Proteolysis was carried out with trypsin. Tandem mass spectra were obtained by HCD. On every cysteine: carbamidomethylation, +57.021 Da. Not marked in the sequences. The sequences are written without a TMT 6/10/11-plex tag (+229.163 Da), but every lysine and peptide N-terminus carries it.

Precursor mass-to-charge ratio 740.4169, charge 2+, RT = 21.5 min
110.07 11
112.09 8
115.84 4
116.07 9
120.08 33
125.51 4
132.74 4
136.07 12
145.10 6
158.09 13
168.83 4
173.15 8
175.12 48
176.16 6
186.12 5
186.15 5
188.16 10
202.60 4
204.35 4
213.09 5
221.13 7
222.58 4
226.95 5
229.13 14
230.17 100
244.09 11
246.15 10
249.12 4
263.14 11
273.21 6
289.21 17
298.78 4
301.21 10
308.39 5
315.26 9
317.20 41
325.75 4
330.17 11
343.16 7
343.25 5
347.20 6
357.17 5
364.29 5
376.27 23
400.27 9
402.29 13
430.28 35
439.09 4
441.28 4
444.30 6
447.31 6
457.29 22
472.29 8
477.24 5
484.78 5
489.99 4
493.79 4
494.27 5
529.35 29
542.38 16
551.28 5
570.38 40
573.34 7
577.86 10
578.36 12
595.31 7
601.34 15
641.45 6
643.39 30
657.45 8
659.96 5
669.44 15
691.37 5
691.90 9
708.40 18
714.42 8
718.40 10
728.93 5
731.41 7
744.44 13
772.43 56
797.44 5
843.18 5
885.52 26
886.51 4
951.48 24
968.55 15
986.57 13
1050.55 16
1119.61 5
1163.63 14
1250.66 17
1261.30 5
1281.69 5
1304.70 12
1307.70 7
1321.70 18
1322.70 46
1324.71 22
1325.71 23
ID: SLVNELTFTAR
Confidence: secure
Other contenders: nothing close
Modified residues: only the fixed ones; Theoretical neutral mass: 1478.8296 Da; Intensity explained: 52%; Backbone bonds with an ion: 10 of 10; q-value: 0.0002; Precursor neutral mass: 1478.819 Da
Peak identities: y1 (175.12), y2 (246.15), y3 (347.20), y4 (494.27), y5 (595.31), y6 (708.40), y8 (951.48), y9 (1050.55), y10 (1163.63), b1 (317.20), b2 (430.28), b3 (529.35), b4 (643.39), b5 (772.43), b6 (885.52), b7 (986.57), y1-NH3 (158.09), y2-NH3 (229.13), y3-NH3 (330.17), y4-NH3 (477.24), y6-NH3 (691.37), b7-H2O (968.55), a1 (289.21), a2 (402.29), a5 (744.44), prec-H2O^2 (731.41), int(TF-CO) (221.13), int(NE) (244.09), int(TF) (249.12), int(VNE) (343.16), int(NEL) (357.17), imm(R-NH3) (112.09), imm(F) (120.08), intact tag (230.17)